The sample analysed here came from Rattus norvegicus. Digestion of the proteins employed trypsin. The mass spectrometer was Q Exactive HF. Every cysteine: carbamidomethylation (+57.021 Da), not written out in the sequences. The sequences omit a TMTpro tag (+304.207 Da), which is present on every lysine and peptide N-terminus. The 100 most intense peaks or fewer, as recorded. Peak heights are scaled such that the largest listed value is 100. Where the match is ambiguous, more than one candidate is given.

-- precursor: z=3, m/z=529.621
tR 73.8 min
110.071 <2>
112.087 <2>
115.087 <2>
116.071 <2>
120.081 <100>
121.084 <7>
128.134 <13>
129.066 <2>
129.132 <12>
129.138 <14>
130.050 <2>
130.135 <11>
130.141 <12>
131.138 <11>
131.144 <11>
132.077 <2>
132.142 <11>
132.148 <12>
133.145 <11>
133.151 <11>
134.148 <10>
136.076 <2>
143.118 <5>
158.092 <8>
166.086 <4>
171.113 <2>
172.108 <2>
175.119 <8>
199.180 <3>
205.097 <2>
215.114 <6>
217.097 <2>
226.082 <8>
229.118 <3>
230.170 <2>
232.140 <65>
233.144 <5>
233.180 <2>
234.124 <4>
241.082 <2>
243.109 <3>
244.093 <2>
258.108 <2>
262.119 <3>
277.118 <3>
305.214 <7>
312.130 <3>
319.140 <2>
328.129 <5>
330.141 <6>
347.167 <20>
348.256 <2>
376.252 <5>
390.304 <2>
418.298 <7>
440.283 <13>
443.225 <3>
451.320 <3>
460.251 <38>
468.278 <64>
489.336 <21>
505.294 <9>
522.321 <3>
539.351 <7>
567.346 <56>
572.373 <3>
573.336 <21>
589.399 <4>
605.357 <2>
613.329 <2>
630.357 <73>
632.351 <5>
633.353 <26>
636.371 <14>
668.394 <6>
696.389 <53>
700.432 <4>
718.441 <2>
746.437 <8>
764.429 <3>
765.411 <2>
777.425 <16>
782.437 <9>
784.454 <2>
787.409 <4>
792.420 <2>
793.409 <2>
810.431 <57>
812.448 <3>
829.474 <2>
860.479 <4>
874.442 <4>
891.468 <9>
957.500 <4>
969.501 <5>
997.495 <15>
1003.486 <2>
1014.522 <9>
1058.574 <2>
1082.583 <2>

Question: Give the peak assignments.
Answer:
R-NH3 immonium 112.087
F immonium 120.081
F immonium 13C 121.084
tag reporter 128.134
tag reporter 129.132
tag reporter 129.138
tag reporter 130.135
tag reporter 130.141
tag reporter 131.138
tag reporter 131.144
tag reporter 132.142
tag reporter 132.148
tag reporter 133.145
tag reporter 133.151
tag reporter 134.148
Y immonium 136.076
internal GL-CO 143.118
y1-NH3 158.092
internal GL 171.113
y1 175.119
internal FG 205.097
y2-NH3 215.114
internal EN-H2O 226.082
internal VE 229.118
y2 232.140
y2 13C 233.144
internal NF-CO 234.124
internal EN 244.093
internal NF 262.119
intact tag 305.214
internal NFG 319.140
y3-NH3 330.141
y3 347.167
a1 440.283
y4-NH3 443.225
y4 460.251
b1 468.278
a2 539.351
b2 567.346
y5 573.336
y6-NH3 613.329
y6 630.357
a3 668.394
b3 696.389
y7 777.425
a4 782.437
b4-H2O 792.420
b4-NH3 793.409
b4 810.431
y8-NH3 874.442
y8 891.468
b5 957.500
b6-NH3 997.495
y9-NH3 1003.486
b6 1014.522

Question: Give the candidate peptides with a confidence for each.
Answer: YVENFGLIDGR, probability 99%

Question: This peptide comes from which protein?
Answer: Signal peptidase complex subunit 2 (Spcs2, D3ZD11), residues 74 to 84; the same sequence is also encoded elsewhere (other genes: 1).

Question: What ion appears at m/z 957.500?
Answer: Ion: b5. m/z: 957.500. Corresponds to the first 5 residues (YVENF), charge 1+.

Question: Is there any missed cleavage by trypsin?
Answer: No missed cleavages.

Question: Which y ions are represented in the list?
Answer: y1, y2, y3, y4, y5, y6, y7 and y8.